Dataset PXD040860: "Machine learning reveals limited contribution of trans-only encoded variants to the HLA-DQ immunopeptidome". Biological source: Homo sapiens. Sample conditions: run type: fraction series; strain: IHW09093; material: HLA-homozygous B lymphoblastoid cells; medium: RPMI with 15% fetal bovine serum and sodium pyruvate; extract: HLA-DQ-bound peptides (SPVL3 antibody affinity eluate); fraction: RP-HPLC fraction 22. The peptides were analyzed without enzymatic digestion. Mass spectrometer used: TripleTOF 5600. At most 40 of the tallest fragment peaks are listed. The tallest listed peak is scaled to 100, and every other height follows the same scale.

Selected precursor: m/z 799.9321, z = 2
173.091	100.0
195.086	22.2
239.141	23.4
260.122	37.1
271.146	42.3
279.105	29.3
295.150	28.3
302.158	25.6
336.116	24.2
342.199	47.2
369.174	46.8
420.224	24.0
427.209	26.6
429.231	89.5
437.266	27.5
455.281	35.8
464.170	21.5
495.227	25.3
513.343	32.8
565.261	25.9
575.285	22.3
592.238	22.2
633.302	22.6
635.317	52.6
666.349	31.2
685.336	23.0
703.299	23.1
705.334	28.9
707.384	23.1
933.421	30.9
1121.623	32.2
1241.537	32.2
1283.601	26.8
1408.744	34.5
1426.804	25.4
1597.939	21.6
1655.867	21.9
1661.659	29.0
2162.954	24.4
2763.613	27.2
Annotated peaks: 173.091 = y2; 342.199 = b3; 260.122 = y3; 455.281 = b4; 1408.744 = b14-H2O; 1121.623 = b11-H2O; 437.266 = b4-H2O
Assignment: EIVLTQSPGTLSLSPG
Probability: 90%
Competing matches: nothing close
Molecular formula: C70H119N17O25
Monoisotopic mass: 1597.8563 Da
Precursor error: -4.2 ppm
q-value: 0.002
Observed mass: 1597.850 Da
Order not fixed by the main ion series: E1-V3, T5-L13, P15-G16